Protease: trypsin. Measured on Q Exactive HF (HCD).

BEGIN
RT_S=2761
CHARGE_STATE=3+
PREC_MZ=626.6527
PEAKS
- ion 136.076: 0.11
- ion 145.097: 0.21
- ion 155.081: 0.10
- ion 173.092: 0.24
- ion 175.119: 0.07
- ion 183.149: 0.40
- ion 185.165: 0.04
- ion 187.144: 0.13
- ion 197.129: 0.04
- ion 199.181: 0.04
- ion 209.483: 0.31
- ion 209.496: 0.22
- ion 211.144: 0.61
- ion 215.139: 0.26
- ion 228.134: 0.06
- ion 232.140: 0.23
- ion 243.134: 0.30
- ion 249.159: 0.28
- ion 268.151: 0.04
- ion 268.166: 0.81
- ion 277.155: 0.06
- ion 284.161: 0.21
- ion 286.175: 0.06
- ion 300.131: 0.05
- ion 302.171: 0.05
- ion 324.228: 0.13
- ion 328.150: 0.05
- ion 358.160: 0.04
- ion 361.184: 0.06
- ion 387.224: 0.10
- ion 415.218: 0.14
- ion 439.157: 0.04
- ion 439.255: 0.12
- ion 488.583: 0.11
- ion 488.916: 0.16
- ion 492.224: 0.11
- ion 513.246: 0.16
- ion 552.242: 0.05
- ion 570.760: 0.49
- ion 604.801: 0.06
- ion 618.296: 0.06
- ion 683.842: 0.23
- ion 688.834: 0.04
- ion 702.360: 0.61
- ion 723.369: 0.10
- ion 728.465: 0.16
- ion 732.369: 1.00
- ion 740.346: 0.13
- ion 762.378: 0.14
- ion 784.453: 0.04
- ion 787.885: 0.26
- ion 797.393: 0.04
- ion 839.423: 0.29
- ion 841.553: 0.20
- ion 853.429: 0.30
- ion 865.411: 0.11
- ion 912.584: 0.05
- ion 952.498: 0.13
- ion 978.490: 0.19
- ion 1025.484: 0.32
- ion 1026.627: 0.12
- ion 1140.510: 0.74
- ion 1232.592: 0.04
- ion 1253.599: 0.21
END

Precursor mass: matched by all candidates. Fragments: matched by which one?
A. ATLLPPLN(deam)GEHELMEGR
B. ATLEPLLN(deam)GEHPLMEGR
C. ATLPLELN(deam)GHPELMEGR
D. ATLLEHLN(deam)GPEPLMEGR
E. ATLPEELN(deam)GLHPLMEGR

Answer: B
How many b and y ions match? 8 for A, 17 for B, 12 for C, 9 for D and 11 for E.

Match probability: 99%
Fragment matches: {"145.097": "a2", "155.081": "b2-H2O", "173.092": "b2", "175.119": "y1", "183.149": "int PL-CO", "187.144": "int TL-CO", "197.129": "int TL-H2O", "211.144": "int PL", "215.139": "int TL", "232.140": "y2", "243.134": "int LE", "268.166": "b3-H2O", "286.175": "b3", "324.228": "int PLL", "361.184": "y3", "387.224": "a4", "415.218": "b4", "439.157": "int N(deam)GEH", "439.255": "int PLLN(deam)", "492.224": "y4", "513.246": "y9^2+", "570.760": "y10^2+", "618.296": "y11-H2O^2+", "683.842": "y12^2+", "702.360": "y6", "723.369": "y13-H2O^2+", "732.369": "y13^2+", "787.885": "y14-H2O^2+", "839.423": "y7", "853.429": "y15^2+", "1025.484": "y9", "1140.510": "y10", "1253.599": "y11"}